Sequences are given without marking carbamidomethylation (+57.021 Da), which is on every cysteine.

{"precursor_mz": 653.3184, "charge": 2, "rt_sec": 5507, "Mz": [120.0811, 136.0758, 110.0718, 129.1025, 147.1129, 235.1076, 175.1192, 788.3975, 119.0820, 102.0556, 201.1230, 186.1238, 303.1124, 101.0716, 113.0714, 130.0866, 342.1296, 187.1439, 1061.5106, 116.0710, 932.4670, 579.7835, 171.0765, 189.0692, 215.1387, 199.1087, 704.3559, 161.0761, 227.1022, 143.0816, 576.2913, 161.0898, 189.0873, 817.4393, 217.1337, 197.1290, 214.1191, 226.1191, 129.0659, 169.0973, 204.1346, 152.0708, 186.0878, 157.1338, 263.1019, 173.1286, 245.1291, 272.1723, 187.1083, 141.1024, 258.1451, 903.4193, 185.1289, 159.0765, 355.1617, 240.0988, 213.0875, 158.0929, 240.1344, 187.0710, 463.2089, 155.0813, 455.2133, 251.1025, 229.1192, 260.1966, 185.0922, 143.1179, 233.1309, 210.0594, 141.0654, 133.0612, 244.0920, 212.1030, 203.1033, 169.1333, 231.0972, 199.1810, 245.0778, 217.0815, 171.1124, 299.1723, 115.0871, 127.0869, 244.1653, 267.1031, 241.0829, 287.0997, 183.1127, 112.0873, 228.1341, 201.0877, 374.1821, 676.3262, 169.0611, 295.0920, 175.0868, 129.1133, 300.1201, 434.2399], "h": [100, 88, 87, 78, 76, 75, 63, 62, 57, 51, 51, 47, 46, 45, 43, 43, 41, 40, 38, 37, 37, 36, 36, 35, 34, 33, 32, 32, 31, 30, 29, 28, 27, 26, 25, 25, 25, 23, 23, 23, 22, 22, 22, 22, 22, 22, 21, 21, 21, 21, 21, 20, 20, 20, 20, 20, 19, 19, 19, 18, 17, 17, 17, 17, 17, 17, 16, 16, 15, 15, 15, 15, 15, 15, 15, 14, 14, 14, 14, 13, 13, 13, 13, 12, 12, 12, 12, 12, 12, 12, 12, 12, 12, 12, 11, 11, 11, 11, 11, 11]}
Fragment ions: 175.1192 [y1 +R] | 463.2089 [y3 +QC] | 576.2913 [y4 +L] | 704.3559 [y5 +Q] | 817.4393 [y6 +L] | 932.4670 [y7 +D] | 1061.5106 [y8 +E] | 579.7835 [y9 2+ +P] | 245.1291 [b2 +FP] | 158.0929 [y1-NH3] | 217.1337 [a2] | 101.0716 [Q immonium] | 102.0556 [E immonium] | 112.0873 [R-NH3 immonium] | 120.0811 [F immonium] | 129.1133 [R immonium]
Candidate peptides:
1) FPEDLQLQCR - near certain
Modified residues: only the fixed ones; Elemental formula: C56H88N16O18S; Bond coverage: 8 of 9; Protein's organism: Caenorhabditis elegans

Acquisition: Species in the dataset: Caenorhabditis elegans and Homo sapiens. Cleaved with trypsin. Spectra were acquired by HCD fragmentation; the instrument was Q Exactive HF.